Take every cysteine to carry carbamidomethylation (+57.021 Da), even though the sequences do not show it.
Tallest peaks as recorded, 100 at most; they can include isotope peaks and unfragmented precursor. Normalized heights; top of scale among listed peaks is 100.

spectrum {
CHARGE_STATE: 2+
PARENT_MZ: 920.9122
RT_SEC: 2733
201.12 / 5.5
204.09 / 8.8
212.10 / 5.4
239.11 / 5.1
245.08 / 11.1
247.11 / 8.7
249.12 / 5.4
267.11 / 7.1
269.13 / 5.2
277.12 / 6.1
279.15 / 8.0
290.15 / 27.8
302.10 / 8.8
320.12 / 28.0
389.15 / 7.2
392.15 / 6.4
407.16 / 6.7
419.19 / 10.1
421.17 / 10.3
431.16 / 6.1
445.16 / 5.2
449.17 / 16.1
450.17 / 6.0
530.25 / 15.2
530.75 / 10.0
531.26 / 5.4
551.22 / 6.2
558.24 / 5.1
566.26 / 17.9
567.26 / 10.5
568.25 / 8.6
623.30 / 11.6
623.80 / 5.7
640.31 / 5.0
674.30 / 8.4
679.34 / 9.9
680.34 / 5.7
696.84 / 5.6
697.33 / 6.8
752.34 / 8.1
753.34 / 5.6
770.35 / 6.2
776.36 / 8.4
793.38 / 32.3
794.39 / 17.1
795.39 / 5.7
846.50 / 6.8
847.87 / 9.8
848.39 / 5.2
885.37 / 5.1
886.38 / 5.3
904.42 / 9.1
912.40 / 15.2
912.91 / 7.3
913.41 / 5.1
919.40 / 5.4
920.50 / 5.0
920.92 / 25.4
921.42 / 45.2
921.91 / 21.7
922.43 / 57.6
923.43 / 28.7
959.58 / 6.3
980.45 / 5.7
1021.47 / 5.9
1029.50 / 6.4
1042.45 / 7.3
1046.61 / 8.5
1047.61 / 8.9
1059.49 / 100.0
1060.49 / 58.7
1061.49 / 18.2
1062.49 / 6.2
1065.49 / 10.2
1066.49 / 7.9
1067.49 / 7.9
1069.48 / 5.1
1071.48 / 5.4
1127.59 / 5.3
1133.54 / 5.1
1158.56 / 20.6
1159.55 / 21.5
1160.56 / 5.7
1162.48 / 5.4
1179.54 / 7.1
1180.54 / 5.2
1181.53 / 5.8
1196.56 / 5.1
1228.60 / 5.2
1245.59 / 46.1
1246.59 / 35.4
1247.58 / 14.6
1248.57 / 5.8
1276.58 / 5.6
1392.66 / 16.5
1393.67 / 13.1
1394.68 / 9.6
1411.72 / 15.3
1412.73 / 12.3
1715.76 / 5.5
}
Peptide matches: {"FGDEFSVHENLFEDR": 0.99}
Modified residues: none; Chemical formula: C82H113N21O28; Intensity explained: 63%; Species: Galleria mellonella; Measured neutral mass: 1839.810 Da; Residues whose order the peaks leave open: F1-D3, H8-E9, D14-R15
Labelled peaks: y2 290.15, y3 419.19, y4 566.26, y5 679.34, y6 793.38, y8 1059.49, y8++ 530.25, y9 1158.56, y10 1245.59, y10++ 623.30, y11 1392.66, y11++ 696.84, b3 320.12, b4 449.17, b10 1162.48, y6-NH3 776.36, y7-H2O 904.42, y8-NH3 1042.45, y12-H2O++ 752.34, b4-H2O 431.16, a4 421.17, parent-NH3++ 912.40, parent++ 920.92, HE-CO internal 239.11, DE internal 245.08, EF-CO internal 249.12, HE internal 267.11, EF internal 277.12, GDE internal 302.10, DEF internal 392.15, b4 M+1 450.17, y8++ M+1 530.75, y4 M+1 567.26, y10++ M+1 623.80, y6 M+1 794.39, parent-NH3++ M+1 912.91, parent-NH3++ M+2 913.41, parent++ M+1 921.42, y8 M+1 1060.49, y8 M+2 1061.49, y8 M+3 1062.49, y9 M+1 1159.55, y9 M+2 1160.56, y10 M+1 1246.59, y11 M+1 1393.67, y11 M+2 1394.68

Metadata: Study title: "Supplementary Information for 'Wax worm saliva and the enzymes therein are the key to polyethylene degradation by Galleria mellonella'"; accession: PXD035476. Sample from Galleria mellonella. The sample: material: saliva; time: larva; medium: beeswax. Proteolysis: trypsin. Measured on Q Exactive HF.